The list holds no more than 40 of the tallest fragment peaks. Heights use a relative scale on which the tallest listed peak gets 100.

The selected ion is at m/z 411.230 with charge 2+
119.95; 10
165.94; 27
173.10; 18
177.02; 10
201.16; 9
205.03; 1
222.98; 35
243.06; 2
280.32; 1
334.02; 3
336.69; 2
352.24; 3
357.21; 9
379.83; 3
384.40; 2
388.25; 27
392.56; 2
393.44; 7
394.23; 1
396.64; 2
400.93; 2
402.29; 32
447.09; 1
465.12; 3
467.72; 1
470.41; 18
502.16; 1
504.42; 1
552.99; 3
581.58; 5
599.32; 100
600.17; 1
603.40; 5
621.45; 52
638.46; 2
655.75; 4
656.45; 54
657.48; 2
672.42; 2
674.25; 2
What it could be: {"SLRLEGF": 0.50, "SLRIEGF": 0.50}
Observed mass: 820.445 Da
Fragment assignments under the best match:
mz,ion
599.32,b5
656.45,b6
621.45,y5
222.98,y2
402.29,prec-H2O(2+)
165.94,y1
470.41,b4
173.10,a2
119.95,Imm-F
357.21,b3
201.16,b2
603.40,y5-H2O
352.24,y3
465.12,y4
334.02,y3-H2O
638.46,b6-H2O
657.48,b6+i
600.17,b5+i

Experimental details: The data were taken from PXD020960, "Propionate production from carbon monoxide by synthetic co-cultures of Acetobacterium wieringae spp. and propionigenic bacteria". The study's record names Acetobacterium wieringae and Anaerotignum neopropionicum DSM 3847. Sample details: strain: Acetobacterium wieringae strain JM + Anaerotignum neopropionicum DSM 3847; material: cell pellet; treatment: carbon monoxide with 20 mM acetate; medium: basal medium with 1 mM formate, 0.1 g/L yeast extract, 20 mM acetate, CO/N2/CO2 (50:30:20) headspace; time: day 4; extract: SDS lysate, in-gel trypsin digest; fraction: gel slice 1. Proteolytic enzyme: trypsin. MS/MS on LTQ Orbitrap, fragmentation by CID. Fragments were measured at unit resolution, so match them within 0.5 m/z.